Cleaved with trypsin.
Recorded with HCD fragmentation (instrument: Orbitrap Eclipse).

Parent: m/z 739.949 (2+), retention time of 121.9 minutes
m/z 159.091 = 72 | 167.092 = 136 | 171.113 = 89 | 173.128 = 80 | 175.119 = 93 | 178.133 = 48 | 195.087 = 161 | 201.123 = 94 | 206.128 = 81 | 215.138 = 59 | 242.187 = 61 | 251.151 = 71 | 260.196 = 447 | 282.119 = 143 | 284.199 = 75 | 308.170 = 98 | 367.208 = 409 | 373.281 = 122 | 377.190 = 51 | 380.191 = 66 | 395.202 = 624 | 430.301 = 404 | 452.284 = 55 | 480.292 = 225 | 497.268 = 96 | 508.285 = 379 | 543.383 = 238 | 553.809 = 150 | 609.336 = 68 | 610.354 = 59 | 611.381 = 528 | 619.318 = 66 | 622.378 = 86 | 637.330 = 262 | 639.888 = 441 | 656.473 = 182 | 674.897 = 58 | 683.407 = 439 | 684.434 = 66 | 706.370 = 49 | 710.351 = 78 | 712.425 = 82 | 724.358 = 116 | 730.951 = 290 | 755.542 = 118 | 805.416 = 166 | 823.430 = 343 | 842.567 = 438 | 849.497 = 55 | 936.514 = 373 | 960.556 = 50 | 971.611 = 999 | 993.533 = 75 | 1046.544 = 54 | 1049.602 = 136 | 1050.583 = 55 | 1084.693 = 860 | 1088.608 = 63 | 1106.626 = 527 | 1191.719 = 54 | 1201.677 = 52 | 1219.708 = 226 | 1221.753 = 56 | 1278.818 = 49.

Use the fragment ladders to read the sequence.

At charge 2+, a precursor m/z of 739.949 gives a neutral mass of 1477.883 Da.

y ladder, starting at 19.018 for water plus a proton, read from the C-terminus:
y2 260.196: +241.178 = possibly K + L/I (order not shown)
y3 373.281: +113.085 = L/I
y4 430.301: +57.020 = G
y5 543.383: +113.082 = L/I
y6 656.473: +113.090 = L/I
y7 755.542: +99.069 = V
y8 842.567: +87.025 = S
y9 971.611: +129.044 = E
y10 1084.693: +113.082 = L/I
y11 1221.753: +137.060 = H
From the last y ion to the intact peptide (MH+): 257.14 = possibly E + K, or R + T (order not shown)

Series: b; read from: N-terminus; start: a proton (1.007):
b2 201.123: +200.116 = possibly L/I + S, or T + V (order not shown)
b4 395.202: +194.079 = possibly G + H (order not shown)
b5 508.285: +113.083 = L/I
b6 637.330: +129.045 = E
b7 724.358: +87.028 = S
b8 823.430: +99.072 = V
b9 936.514: +113.084 = L/I
b10 1049.602: +113.088 = L/I
b11 1106.626: +57.024 = G
b12 1219.708: +113.082 = L/I
Between the last b ion and the whole peptide (MH+ - H2O): 241.17 = possibly K + L/I (order not shown)

Across the two ladders, b 201.123 to the complement of y 1221.753: 57.02 = G

The steps fix <gap 200.116>GHLESVLLGL<gap 241.178>, where a mass stands for residues that they leave open. I and L are not distinguished.

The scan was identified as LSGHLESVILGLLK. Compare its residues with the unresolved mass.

- LS: calculated 200.116, observed 200.116
- LK: calculated 241.179, observed 241.178
Calculated mass 1477.887 Da; observed 1477.883 Da.

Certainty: secure
Assigned peaks: 167.09 internal GH-CO, 171.11 internal LG, 173.13 a2, 195.09 internal GH, 201.12 b2, 242.19 y2-H2O, 251.15 internal HL, 260.20 y2, 282.12 internal SGH, 308.17 internal GHL, 367.21 a4, 373.28 y3, 377.19 b4-H2O, 380.19 internal HLE, 395.20 b4, 430.30 y4, 480.29 a5, 508.29 b5, 543.38 y5, 553.81 b11²⁺, 609.34 a6, 610.35 b12²⁺, 611.38 y11²⁺, 619.32 b6-H2O, 637.33 b6, 639.89 y12²⁺, 656.47 y6, 674.90 y13-NH3²⁺, 683.41 y13²⁺, 724.36 b7, 730.95 precursor-H2O²⁺, 755.54 y7, 805.42 b8-H2O, 823.43 b8, 842.57 y8, 936.51 b9, 971.61 y9, 1049.60 b10, 1084.69 y10, 1088.61 b11-H2O, 1106.63 b11, 1201.68 b12-H2O, 1219.71 b12, 1221.75 y11